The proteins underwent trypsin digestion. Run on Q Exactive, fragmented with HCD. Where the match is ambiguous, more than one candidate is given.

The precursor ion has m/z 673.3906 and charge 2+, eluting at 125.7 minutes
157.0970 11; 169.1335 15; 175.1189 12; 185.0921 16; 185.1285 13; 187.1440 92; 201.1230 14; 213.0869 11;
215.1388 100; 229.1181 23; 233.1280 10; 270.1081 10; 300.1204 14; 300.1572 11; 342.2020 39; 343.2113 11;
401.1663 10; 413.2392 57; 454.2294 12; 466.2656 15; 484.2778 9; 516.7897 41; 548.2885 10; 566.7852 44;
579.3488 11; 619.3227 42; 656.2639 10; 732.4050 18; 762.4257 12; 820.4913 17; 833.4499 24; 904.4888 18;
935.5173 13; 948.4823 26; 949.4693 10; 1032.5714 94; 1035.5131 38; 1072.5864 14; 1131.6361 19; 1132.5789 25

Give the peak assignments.
y4	466.2656
y5 +I	579.3488
y7 +IQ	820.4913
y8 +D	935.5173
y9 +P	1032.5714
y9++	516.7897
y10 +V	1131.6361
b2 +TI	215.1388
a2	187.1440
int PD-CO	185.0921
int DI-CO	201.1230
int PD	213.0869
int DI	229.1181
int PDIQ	454.2294

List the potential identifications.
TIVPDIQIGYVK [99%]

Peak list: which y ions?
y4, y5, y7, y8, y9 and y10.